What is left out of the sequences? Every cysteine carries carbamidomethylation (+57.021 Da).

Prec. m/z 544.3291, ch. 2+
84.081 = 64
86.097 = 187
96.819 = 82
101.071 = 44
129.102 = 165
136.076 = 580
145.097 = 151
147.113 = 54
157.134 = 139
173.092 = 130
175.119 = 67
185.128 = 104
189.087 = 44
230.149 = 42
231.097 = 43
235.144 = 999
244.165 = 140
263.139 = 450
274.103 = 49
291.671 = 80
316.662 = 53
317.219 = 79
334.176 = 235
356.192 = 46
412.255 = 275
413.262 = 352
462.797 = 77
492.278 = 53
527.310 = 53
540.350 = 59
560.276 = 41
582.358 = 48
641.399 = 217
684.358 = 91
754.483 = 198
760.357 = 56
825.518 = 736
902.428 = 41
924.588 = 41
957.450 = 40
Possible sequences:
- YVALTKPAPK - high
Molecular formula: C52H86N12O13; Monoisotopic mass: 1086.6437 Da; Mass error: -0.1 ppm; Matched intensity: 80%; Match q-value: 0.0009; Measured neutral mass: 1086.644 Da
Matched peaks:
- 147.11: y1
- 244.17: y2
- 412.26: y4
- 540.35: y5
- 641.40: y6
- 754.48: y7
- 825.52: y8
- 413.26: y8^2
- 924.59: y9
- 462.80: y9^2
- 263.14: b2
- 334.18: b3
- 129.10: y1-H2O
- 235.14: a2
- 157.13: int AL-CO
- 185.13: int AL
- 230.15: int TK
- 84.08: Imm-K-NH3
- 86.10: Imm-L/I
- 136.08: Imm-Y

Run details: Experimental condition: organism: Synechococcus; treatment: cyanophage infection. The protease used was trypsin. The instrument was Q Exactive, and the fragmentation method was HCD.